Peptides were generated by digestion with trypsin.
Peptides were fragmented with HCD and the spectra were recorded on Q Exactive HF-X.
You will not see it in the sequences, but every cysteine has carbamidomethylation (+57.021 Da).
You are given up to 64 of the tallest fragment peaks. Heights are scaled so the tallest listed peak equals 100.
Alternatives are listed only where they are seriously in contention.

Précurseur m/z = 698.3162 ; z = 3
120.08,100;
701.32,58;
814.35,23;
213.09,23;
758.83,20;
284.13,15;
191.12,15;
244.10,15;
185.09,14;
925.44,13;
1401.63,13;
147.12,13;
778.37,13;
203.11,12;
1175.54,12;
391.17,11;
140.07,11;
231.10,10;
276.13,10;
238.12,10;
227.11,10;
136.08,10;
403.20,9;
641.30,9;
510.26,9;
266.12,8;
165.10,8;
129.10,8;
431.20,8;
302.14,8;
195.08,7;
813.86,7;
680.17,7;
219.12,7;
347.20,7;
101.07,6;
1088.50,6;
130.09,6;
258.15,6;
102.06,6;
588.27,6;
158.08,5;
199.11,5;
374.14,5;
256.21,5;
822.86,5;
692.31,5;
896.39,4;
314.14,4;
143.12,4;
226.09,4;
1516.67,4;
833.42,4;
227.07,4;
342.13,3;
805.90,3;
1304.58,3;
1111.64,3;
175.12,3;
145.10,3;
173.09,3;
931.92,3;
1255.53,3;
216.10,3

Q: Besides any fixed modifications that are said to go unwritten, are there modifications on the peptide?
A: The answer is no.

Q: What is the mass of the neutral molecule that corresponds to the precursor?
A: 2091.927 Da, found by subtracting 1.00728 from the m/z and multiplying the difference by 3.

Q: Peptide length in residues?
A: 17 amino acid residues.

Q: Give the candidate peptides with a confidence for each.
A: ETAFQDPESYFHMYAEK
Conf.: almost certain, 99%

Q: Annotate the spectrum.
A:
101.07  immonium Q
102.06  a1
120.08  immonium F
129.10  y1-H2O
130.09  y1-NH3
136.08  immonium Y
145.10  int. TA-CO
147.12  y1
173.09  int. TA
191.12  int. AF-CO
199.11  int. PE-CO
203.11  a2
213.09  b2-H2O
216.10  int. QD-CO
219.12  int. AF
227.11  int. PE
231.10  b2
244.10  int. QD
258.15  y2-H2O
284.13  b3-H2O
302.14  b3
314.14  int. PES
342.13  int. DPE
347.20  y3
391.17  int. FQD
431.20  b4-H2O
510.26  y4
588.27  y9++
641.30  y5
692.31  precursor-H2O+++
701.32  y11++
758.83  y12++
778.37  y6
813.86  y13-H2O++
814.35  y13-NH3++
822.86  y13++
925.44  y7
931.92  y15++
1088.50  y8
1175.54  y9
1304.58  y10
1401.63  y11
1516.67  y12